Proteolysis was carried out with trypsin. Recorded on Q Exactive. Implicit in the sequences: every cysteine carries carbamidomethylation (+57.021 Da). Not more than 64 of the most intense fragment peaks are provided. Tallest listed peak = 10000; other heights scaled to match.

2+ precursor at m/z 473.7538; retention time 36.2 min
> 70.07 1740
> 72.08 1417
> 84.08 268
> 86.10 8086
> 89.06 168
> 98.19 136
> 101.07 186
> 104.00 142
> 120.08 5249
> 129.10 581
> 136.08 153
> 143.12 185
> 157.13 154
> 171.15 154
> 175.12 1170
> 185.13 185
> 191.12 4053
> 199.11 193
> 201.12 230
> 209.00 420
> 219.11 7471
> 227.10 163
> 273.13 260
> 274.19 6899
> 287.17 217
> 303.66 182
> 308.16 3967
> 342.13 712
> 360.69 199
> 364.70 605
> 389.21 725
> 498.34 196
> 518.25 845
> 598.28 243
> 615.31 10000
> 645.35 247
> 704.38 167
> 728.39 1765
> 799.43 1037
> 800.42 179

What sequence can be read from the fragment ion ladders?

The neutral mass of the precursor (m/z 473.7538, 2+) is 945.493 Da.

The y ladder begins at 19.018 (water plus a proton) and is read from the C-terminus:
y1 175.12: +156.10 = R
y2 274.19: +99.07 = V
y3 389.21: +115.02 = D
y4 518.25: +129.04 = E
y5 615.31: +97.06 = P
y6 728.39: +113.08 = L/I
y7 799.43: +71.04 = A
From the last y ion up to MH+: 147.07 = F

The matching sequence is FALPEDVR, which has a calculated mass of 945.492 Da. Note that the steps do not separate L from I.

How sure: very strong
Peak labels: imm. P at 70.07, imm. V at 72.08, imm. L/I at 86.10, imm. F at 120.08, AL-CO internal at 157.13, y1 at 175.12, AL internal at 185.13, a2 at 191.12, PE-CO internal at 199.11, b2 at 219.11, PE internal at 227.10, y2 at 274.19, y5++ at 308.16, PED internal at 342.13, y6++ at 364.70, y3 at 389.21, y4 at 518.25, y5-NH3 at 598.28, y5 at 615.31, y6 at 728.39, y7 at 799.43